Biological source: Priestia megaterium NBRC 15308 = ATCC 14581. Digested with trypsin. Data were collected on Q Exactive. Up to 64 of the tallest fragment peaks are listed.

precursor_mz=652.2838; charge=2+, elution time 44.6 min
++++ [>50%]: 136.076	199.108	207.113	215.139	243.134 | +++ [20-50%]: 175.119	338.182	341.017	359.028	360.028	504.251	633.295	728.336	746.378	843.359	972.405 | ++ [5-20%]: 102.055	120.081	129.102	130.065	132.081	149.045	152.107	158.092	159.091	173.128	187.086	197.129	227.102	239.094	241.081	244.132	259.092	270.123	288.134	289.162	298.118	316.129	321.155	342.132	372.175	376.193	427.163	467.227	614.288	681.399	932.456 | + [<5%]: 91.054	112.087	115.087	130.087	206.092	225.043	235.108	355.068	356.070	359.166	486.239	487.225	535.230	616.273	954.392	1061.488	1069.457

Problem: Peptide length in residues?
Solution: The peptide is 10 residues long.

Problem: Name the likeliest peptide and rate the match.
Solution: AYPEDNFEYR (high)

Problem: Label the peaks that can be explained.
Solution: 102.06 is immonium E, 112.09 is immonium R-NH3, 120.08 is immonium F, 136.08 is immonium Y, 158.09 is y1-NH3, 175.12 is y1, 207.11 is a2, 235.11 is b2, 321.16 is y2-NH3, 338.18 is y2, 342.13 is int PED, 467.23 is y3, 535.23 is y8++, 614.29 is y4, 728.34 is y5, 843.36 is y6, 954.39 is y7-H2O, 972.41 is y7, 1069.46 is y8
Another precursor seems to contribute: LEEWIEQSNR/2 at m/z 652.32, with 243.13 is b2, 289.16 is y2, 372.18 is b3, 376.19 is y3, 504.25 is y4, 633.30 is y5, 746.38 is y6, 932.46 is y7